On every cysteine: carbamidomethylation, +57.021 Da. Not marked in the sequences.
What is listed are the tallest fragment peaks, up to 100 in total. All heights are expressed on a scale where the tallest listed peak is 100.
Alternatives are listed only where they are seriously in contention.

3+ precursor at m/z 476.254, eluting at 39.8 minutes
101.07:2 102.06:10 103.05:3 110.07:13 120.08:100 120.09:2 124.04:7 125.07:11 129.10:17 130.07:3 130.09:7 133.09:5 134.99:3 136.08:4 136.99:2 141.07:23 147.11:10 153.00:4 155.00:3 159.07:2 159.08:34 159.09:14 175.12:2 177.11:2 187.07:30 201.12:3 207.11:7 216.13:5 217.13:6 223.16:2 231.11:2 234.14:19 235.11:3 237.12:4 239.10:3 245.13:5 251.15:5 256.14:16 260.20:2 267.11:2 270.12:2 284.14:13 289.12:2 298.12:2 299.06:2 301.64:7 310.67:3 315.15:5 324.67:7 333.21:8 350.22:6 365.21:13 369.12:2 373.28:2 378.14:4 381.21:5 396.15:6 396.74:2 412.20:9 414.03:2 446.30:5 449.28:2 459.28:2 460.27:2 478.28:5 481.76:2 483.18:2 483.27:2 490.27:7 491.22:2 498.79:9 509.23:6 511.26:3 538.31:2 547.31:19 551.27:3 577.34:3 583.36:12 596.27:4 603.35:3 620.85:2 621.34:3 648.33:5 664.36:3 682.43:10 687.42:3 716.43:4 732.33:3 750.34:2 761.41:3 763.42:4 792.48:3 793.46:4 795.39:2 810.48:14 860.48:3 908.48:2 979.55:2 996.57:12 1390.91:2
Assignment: GEFPWQVHLVSK - 0.99
Mods: none
Elemental formula: C68H99N17O17
Backbone bonds with an ion: 10 of 11
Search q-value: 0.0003
Measured neutral mass: 1425.740 Da
Residues the ladder does not order: G1-E2
Peak identities: 120.08 immonium F | 159.08 a2 | 187.07 b2 | 234.14 y2 | 547.31 y9++ | 129.10 y1-H2O | 256.14 internal-PW-CO | 159.09 immonium W | 810.48 y7 | 110.07 immonium H | 284.14 internal-PW | 365.21 y9+++ | 583.36 y5 | 996.57 y8 | 147.11 y1 | 682.43 y6 | 102.06 immonium E | 412.20 internal-PWQ | 498.79 y8++ | 333.21 y3 | 130.09 y1-NH3 | 490.27 y8-NH3++ | 350.22 internal-VHL | 217.13 internal-FP-CO | 251.15 internal-HL | 648.33 internal-PWQVH | 478.28 internal-QVHL | 245.13 internal-FP | 216.13 y2-H2O | 315.15 internal-WQ | 446.30 y4 | 793.46 y7-NH3 | 761.41 internal-PWQVHL | 511.26 internal-PWQV | 551.27 internal-WQVH | 792.48 y7-H2O | 396.74 y7-H2O++ | 223.16 internal-HL-CO | 101.07 immonium Q | 620.85 y10++ | 449.28 internal-VHLV | 538.31 y9-H2O++

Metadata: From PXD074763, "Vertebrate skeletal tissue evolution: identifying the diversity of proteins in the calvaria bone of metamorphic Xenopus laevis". The specimen is from Xenopus laevis. Recorded for this sample: material: calvaria bone (frontoparietal); time: stage NF60 (metamorphic tadpole). Digested with trypsin. The spectra come from Q Exactive HF-X, and fragmentation was by HCD.